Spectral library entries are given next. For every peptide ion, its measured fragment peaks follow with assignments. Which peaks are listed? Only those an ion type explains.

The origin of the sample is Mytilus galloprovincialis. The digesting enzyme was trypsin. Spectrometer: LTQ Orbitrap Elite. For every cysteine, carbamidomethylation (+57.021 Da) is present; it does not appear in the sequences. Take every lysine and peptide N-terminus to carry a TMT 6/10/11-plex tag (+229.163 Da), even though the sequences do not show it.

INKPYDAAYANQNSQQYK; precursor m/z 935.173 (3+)
* 101.071:5 = imm Q
* 136.076:11 = imm Y
* 230.171:78 = cleaved tag
* 315.259:12 = a1+
* 343.255:11 = b1+
* 376.276:30 = y1+
* 457.298:8 = b2+
* 539.339:36 = y2+
* 650.371:8 = y3-NH3+
* 667.397:25 = y3+
* 778.430:8 = y4-NH3+
* 786.563:23 = a3+
* 795.457:10 = y4+
* 814.555:26 = b3+
* 882.488:18 = y5+
* 996.531:8 = y6+
* 1074.663:5 = b5+
* 1189.695:100 = b6+
* 1238.621:6 = y8+
* 1260.739:46 = b7+
* 1331.771:51 = b8+
* 1466.841:12 = a9+
* 1494.836:21 = b9+
* 1565.872:11 = b10+
* 1679.902:5 = b11+
Confidence: 99%

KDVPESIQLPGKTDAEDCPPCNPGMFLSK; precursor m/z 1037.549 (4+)
* 155.082:15 = internal PG
* 230.170:63 = cleaved tag
* 286.122:12 = internal PGM
* 376.276:35 = y1+
* 433.190:12 = internal PGMF
* 463.308:74 = y2+
* 469.188:16 = internal PPCN
* 576.390:43 = y3+
* 587.426:11 = b1+
* 702.455:76 = b2+
* 723.461:71 = y4+
* 728.412:11 = internal PGKTD
* 801.527:30 = b3+
* 854.503:18 = y5+
* 911.522:20 = y6+
* 1008.573:100 = y7+
* 1027.610:19 = b5+
* 1114.641:49 = b6+
* 1122.606:19 = y8+
* 1199.734:10 = a7+
* 1227.733:57 = b7+
* 1355.793:93 = b8+
* 1379.682:16 = y10+
* 1468.855:13 = b9+
* 2511.358:30 = b17+
Confidence: 99%

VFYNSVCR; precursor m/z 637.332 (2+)
* 120.081:13 = imm F
* 136.076:15 = imm Y
* 158.092:7 = y1-NH3+
* 175.119:19 = y1+
* 230.170:100 = cleaved tag
* 301.244:18 = a1+
* 318.123:23 = y2-NH3+
* 329.239:15 = b1+
* 335.150:9 = y2+
* 347.136:6 = internal SVC
* 425.183:7 = internal FYN
* 476.308:25 = b2+
* 611.377:6 = a3+
* 618.266:6 = y5-NH3+
* 639.370:19 = b3+
* 725.417:5 = a4+
* 753.415:20 = b4+
* 798.355:8 = y6+
* 840.447:19 = b5+
* 945.427:19 = y7+
Confidence: 99%

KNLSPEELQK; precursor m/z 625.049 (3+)
* 230.170:100 = cleaved tag
* 351.238:15 = b2++
* 376.275:34 = y1+
* 407.779:12 = b3++
* 451.296:16 = b4++
* 504.333:25 = y2+
* 564.344:10 = b6++
* 587.427:9 = b1+
* 617.416:15 = y3+
* 628.865:10 = b7++
* 701.469:12 = b2+
* 746.458:21 = y4+
* 786.557:44 = a3+
* 901.586:11 = b4+
* 972.553:36 = y6+
Confidence: 99%

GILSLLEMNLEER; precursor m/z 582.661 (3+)
* 102.054:7 = imm E
* 104.053:5 = imm M
* 158.093:6 = y1-NH3+
* 175.119:20 = y1+
* 215.139:5 = internal LE-CO
* 230.170:5 = cleaved tag
* 243.134:9 = internal LE
* 246.091:7 = internal MN
* 287.136:3 = y2-NH3+
* 287.192:10 = b1+
* 304.162:20 = y2+
* 359.174:4 = internal MNL
* 372.281:21 = a2+
* 400.276:36 = b2+
* 433.205:8 = y3+
* 485.367:6 = a3+
* 513.360:44 = b3+
* 546.287:9 = y4+
* 572.397:16 = a4+
* 600.392:100 = b4+
* 643.305:8 = y5-NH3+
* 660.332:22 = y5+
* 685.482:18 = a5+
* 695.467:12 = b5-H2O+
* 713.476:40 = b5+
* 791.372:28 = y6+
* 826.562:10 = b6+
* 920.415:27 = y7+
* 955.596:4 = b7+
* 1033.493:6 = y8+
Confidence: 99%